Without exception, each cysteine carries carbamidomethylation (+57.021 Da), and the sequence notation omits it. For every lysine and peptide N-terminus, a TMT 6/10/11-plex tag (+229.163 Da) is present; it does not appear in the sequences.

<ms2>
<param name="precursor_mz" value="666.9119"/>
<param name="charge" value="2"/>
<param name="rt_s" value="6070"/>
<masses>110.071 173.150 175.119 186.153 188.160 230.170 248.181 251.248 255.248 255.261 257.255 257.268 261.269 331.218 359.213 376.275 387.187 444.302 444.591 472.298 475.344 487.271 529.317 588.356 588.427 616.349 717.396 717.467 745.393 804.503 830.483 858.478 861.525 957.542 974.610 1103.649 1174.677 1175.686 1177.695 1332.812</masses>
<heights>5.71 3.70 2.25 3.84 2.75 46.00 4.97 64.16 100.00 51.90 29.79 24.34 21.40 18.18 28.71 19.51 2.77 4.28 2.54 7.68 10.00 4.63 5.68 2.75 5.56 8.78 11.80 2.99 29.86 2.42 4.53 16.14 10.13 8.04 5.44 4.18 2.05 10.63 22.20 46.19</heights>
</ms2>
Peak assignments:
  230.170 intact tag
  331.218 a1
  359.213 b1
  376.275 y1
  387.187 int(LGSE)
  444.302 a2
  472.298 b2
  475.344 y2
  529.317 b3
  588.356 a4
  588.427 y3
  616.349 b4
  717.396 a5
  717.467 y4
  745.393 b5
  804.503 y5
  830.483 a6
  858.478 b6
  861.525 y6
  957.542 b7
  974.610 y7
  1332.812 precursor
Putative peptide: ELGSELVK (very high, 99%)
Modified residues: only the fixed ones
Chemical formula: C54[13C]8H107N11[15N]2O18
Share of listed intensity explained: 45%
Backbone bonds with an ion: 7 of 7
Protein match: Peroxisomal multifunctional enzyme type 2 (A0A3Q2GPE7)
Species: Cyprinodon variegatus

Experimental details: The sample comes from Cyprinodon variegatus. Experimental condition: run type: fraction series; material: liver; sex: male; TMT mix: 5 ethinyl estradiol 100 ng/L pools and 5 solvent control (DMSO) pools; time: 7 days exposure. The proteins had been digested by trypsin. The measurements were made on LTQ Orbitrap Elite.